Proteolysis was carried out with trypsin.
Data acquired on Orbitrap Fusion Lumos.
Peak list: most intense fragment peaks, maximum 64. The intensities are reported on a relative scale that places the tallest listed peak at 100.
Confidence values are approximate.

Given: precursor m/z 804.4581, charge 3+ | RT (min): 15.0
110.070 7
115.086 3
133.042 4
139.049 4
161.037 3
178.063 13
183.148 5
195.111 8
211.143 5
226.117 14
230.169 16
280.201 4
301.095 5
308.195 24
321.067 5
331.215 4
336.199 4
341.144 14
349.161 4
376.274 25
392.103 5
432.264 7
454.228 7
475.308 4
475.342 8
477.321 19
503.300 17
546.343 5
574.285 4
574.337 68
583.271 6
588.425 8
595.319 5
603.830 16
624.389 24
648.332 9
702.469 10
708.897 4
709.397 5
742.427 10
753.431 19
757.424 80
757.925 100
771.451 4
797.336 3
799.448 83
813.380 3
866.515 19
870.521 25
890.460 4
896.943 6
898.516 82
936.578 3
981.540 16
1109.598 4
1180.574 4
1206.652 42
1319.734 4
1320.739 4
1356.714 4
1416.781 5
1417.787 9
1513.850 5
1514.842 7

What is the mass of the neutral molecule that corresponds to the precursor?
It is 2410.352 Da, since (m/z − 1.00728) × 3 gives that value.

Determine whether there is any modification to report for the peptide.
Yes: a TMT 6/10/11-plex tag on the N-terminus and a TMT 6/10/11-plex tag on K19.

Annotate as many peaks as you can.
y1 376.274
y2 477.321
y3 624.389
y4 753.431
y5 866.515
y6 981.540
y7 1109.598
y8 1206.652
y8 2+ 603.830
y9 1319.734
y10 1416.781
y10 2+ 708.897
y11 1513.850
y11 2+ 757.424
b1 331.215
b2 432.264
b3 503.300
b4 574.337
b6 742.427
b7 799.448
b8 898.516
y8-NH3 2+ 595.319
a3 475.308
a4 546.343
a7 771.451
a8 870.521
internal PL-CO 183.148
internal PP 195.111
internal PL 211.143
internal PQ 226.117
internal PPL 308.195
internal PQD 341.144
internal LPQD 454.228
internal PQDLE 583.271
internal PPLPQD 648.332
cleaved tag 230.169
y10 2+ iso1 709.397
y11 2+ iso1 757.925
y9 iso1 1320.739
y11 iso1 1514.842

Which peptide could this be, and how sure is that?
(tmt)-TTAAPAGVPPLPQDLEFTK(tmt) (0.99)

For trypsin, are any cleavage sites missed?
None present.

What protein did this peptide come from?
Ubiquinol-cytochrome c reductase core protein 2 (UQCRC2, A0ABI7YQ76), residues 24 to 42.

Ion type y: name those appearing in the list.
y1, y2, y3, y4, y5, y6, y7, y8, y9, y10 and y11.

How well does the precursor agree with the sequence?
Calculated m/z: 804.4577; error: +0.5 ppm.